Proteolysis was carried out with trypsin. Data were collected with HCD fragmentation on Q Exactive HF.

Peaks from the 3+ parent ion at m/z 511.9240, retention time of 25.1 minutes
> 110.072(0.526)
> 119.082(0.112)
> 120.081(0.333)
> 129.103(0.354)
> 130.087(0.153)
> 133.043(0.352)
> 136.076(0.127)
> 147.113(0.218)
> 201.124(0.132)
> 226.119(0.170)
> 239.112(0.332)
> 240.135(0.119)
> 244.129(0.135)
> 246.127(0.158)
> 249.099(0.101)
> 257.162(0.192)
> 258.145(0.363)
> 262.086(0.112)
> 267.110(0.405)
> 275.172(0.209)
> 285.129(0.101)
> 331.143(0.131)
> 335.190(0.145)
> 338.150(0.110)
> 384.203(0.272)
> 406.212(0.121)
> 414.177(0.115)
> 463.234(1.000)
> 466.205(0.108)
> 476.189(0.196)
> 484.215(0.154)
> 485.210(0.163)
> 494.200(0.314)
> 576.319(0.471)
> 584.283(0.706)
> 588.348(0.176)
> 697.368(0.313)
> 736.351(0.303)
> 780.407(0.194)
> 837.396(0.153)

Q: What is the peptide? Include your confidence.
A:
* VFHEAITC(+57.02)IGMQK	0.99

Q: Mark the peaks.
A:
y1 147.11
y2 275.17
y3 406.21
y4 463.23
y5 576.32
y6 736.35
y7 837.40
b3 384.20
b5 584.28
b6 697.37
y1-H2O 129.10
y1-NH3 130.09
y2-H2O 257.16
y2-NH3 258.15
b7-H2O 780.41
int HE-H2O 249.10
int TC(+57.02) 262.09
int HE 267.11
int C(+57.02)IG 331.14
int FHE 414.18
immonium H 110.07
immonium F 120.08
immonium C(cam) 133.04

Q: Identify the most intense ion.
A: The ion observed at m/z 463.234 is y4. It represents the last 4 residues (GMQK), charge 1+.

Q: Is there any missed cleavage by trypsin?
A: No missed cleavages.

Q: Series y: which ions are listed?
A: y1, y2, y3, y4, y5, y6 and y7.

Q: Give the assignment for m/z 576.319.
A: m/z 576.319, ion y5, the last 5 residues (IGMQK), charge 1+.